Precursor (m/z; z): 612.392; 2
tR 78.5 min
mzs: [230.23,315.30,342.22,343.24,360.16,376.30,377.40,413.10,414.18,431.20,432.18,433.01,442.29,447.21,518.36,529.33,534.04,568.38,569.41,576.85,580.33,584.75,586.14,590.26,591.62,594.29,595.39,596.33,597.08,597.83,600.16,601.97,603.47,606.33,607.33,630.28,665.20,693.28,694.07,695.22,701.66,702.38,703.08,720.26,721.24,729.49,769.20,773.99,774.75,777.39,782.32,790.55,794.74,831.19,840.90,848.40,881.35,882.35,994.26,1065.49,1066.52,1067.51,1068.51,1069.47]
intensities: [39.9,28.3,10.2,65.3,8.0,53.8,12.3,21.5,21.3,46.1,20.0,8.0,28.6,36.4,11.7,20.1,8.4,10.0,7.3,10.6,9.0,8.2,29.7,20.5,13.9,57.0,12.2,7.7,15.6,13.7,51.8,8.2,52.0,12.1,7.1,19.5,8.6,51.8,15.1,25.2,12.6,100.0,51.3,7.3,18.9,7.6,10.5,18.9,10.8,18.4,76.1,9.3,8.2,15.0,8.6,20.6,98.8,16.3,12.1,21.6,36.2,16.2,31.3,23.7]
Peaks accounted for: 315.30 (a1), 343.24 (b1), 376.30 (y1), 377.40 (y1 13C), 442.29 (b2), 447.21 (y2), 529.33 (b3), 594.29 (y3), 595.39 (y3 13C), 603.47 (p-H2O 2+), 630.28 (b4), 695.22 (y4), 777.39 (b5), 782.32 (y5), 848.40 (b6), 881.35 (y6), 882.35 (y6 13C)
Suggested sequence: [TMT6plex]-IVSTFAK[TMT6plex]
Estimated probability: 99%
Mods: a TMT 6/10/11-plex tag on the N-terminus and a TMT 6/10/11-plex tag on K7
Theoretical neutral mass: 1222.7691 Da
Bond coverage: 6 of 6
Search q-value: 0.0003
Source protein: Calsyntenin-2 (Clstn2, Q9ER65)
Protein's organism: Mus musculus
Neutral mass: 1222.769 Da

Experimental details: Sample species: Mus musculus. The digestion used trypsin. Ions fragmented via CID. Fragment m/z values are accurate only to about 0.5.